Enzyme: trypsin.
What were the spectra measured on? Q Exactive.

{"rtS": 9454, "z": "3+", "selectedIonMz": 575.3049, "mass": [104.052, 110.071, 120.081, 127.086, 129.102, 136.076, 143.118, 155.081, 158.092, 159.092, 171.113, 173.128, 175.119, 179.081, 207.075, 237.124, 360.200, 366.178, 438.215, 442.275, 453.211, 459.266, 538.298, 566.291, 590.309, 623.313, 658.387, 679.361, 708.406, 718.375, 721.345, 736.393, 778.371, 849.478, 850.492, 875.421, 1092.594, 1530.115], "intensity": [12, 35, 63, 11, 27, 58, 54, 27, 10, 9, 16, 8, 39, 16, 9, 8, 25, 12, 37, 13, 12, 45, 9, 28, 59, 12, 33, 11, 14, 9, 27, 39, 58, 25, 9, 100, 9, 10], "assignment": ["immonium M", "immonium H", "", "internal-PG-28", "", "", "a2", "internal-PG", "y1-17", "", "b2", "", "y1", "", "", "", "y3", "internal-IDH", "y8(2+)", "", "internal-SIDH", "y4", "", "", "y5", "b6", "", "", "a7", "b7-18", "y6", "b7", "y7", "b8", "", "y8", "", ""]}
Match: GLSIDHLIPGMMVNAR
Estimated probability: 99%
Could also be: none in contention
Mods: none
Mass error: +1.1 ppm
Cleavages seen: 10 of 15
Observed mass: 1722.893 Da